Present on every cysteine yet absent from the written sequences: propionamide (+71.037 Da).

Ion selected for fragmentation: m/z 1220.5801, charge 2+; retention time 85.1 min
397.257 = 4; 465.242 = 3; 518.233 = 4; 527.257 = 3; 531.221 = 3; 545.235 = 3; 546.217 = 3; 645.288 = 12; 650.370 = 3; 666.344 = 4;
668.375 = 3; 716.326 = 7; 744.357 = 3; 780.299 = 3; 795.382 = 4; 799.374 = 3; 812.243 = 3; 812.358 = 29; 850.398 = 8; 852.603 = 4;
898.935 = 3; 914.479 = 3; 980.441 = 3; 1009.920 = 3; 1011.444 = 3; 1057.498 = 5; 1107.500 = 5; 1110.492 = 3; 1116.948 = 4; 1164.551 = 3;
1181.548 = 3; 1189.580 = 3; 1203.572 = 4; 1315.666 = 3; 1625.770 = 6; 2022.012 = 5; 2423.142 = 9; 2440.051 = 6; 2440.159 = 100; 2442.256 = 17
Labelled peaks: 850.398: y7 | 1107.500: b9 | 1203.572: b10-NH3 | 1315.666: b11-H2O | 2440.159: p
Best candidate: VSVLCQENYLIQEGEEITCK [tentative]
Precursor neutral mass: 2439.146 Da

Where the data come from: The sample was taken from Homo sapiens. Sample details: material: cerebral cortex; clinical group: Alzheimer disease; extract: sarkosyl-insoluble fraction. For digestion, trypsin was used. Recorded on timsTOF Pro.